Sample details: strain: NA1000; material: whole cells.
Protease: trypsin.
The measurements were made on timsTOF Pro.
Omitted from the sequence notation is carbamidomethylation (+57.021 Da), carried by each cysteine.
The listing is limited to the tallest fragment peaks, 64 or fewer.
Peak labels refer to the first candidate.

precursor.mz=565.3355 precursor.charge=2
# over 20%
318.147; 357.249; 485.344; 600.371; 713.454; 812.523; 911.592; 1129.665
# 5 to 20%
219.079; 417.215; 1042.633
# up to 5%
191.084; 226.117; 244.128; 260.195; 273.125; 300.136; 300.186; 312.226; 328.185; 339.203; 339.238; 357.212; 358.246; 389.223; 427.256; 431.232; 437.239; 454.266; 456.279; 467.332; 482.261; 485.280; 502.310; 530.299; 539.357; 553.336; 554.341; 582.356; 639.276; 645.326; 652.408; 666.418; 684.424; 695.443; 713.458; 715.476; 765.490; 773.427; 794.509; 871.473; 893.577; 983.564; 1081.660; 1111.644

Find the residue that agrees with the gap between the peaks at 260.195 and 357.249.
It works out to 97.054, which fits proline (P) (residue mass 97.053).

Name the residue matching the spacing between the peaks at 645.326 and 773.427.
Peak-to-peak difference 128.101; matches lysine (K), residue mass 128.095.

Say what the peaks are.
191.084 a2 | 219.079 b2 | 244.128 int(DK) | 260.195 y2 | 300.136 b3-H2O | 312.226 int(VVL) | 318.147 b3 | 328.185 int(VLD) | 339.238 y3-H2O | 357.212 int(LDK) | 357.249 y3 | 389.223 a4 | 417.215 b4 | 427.256 int(VVLD) | 454.266 int(LDKP) | 456.279 int(VLDK) | 467.332 y4-H2O | 485.344 y4 | 530.299 b5 | 582.356 y5-H2O | 600.371 y5 | 645.326 b6 | 695.443 y6-H2O | 713.454 y6 | 773.427 b7 | 794.509 y7-H2O | 812.523 y7 | 893.577 y8-H2O | 911.592 y8 | 983.564 b9 | 1042.633 y9 | 1129.665 precursor

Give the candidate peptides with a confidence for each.
SMVVLDKPIK
Est. probability: 99%

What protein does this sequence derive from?
Large ribosomal subunit protein bL9 (rplI, B8GVN4), residues 112 to 121.